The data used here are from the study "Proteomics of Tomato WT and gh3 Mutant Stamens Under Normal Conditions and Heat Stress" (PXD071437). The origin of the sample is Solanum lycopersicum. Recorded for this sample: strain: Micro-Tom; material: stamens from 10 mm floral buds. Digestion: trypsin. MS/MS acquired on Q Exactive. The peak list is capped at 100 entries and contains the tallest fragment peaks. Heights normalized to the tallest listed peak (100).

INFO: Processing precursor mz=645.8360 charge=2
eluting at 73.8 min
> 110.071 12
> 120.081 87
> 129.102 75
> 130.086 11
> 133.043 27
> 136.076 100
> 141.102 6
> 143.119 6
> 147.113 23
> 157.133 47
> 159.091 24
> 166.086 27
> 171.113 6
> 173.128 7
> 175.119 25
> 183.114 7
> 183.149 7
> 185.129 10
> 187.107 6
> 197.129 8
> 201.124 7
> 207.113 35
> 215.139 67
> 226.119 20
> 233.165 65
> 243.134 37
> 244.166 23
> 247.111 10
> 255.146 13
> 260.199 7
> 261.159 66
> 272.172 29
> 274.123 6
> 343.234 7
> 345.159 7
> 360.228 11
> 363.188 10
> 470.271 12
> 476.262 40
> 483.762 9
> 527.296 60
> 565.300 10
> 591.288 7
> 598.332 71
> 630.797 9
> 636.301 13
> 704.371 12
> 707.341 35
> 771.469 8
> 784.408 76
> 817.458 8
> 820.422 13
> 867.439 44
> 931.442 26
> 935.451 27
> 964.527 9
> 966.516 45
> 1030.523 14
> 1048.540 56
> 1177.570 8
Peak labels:
y(1): 175.12
y(2): 272.17
y(4): 470.27
y(5): 527.30
y(6): 598.33
y(7): 784.41
y(8): 931.44
y(9): 1030.52
y(10): 1177.57
b(2): 261.16
b(3): 360.23
y(2)-NH3: 255.15
y(9)-CH4SO: 966.52
a(2): 233.17
internal-AGP: 226.12
F immonium: 120.08
W immonium: 159.09
Best match: LFVM(+15.99)WAGPTPR (99%)
Mods: oxidation on M4; Formula: C61H91N15O14S; Calculated monoisotopic mass: 1289.6591 Da; Share of listed intensity explained: 42%; Bonds covered: 9 of 10; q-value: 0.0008; Source protein: Putative cytochrome P450 (Q9M4X2); Residues: 92-102; Organism: Solanum lycopersicum; Precursor neutral mass: 1289.657 Da; Stretches of unproven order: P8-T9